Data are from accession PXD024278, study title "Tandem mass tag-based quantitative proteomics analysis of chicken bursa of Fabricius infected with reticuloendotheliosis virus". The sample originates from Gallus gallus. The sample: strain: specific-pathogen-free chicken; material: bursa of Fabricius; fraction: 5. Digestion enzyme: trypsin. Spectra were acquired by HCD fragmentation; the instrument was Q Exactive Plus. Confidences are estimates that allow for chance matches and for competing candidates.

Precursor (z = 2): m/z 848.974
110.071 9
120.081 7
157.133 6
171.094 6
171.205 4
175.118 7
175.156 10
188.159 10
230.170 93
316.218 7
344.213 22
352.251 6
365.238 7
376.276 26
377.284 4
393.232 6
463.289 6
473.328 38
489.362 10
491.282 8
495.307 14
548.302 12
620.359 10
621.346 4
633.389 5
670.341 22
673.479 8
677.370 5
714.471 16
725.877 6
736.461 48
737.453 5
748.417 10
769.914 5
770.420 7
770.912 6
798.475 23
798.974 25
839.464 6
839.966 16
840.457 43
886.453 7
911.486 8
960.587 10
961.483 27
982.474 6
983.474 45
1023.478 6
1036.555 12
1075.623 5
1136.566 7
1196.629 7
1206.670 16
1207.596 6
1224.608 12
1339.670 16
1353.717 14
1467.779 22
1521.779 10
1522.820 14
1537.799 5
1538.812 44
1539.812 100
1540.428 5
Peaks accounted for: 376.28 = y1 +K[+229.1629], 473.33 = y2 +P, 714.47 = y4 +IQ, 1036.56 = y7 +GQD[+21.9819], 1206.67 = y9 +GI, 677.37 = y10(2+) +F, 344.21 = b1 +[+229.1629]-N, 491.28 = b2 +F, 548.30 = b3 +G, 983.47 = b7, 1224.61 = b9 +IQ, 1207.60 = b9-NH3, 316.22 = a1, 463.29 = a2, 1196.63 = a9, 839.97 = prec-H2O(2+), 840.46 = prec-NH3(2+), 120.08 = immonium F, 230.17 = whole tag
Candidate: [+229.1629]-NFGIGQDIQPK[+229.1629] plus a sodium ion in place of a proton (+21.982 Da), site not determined
Confidence in the match: strong, 90%
Protein: Large ribosomal subunit protein eL8 (RPL7A, P32429) | Position in protein: 38-48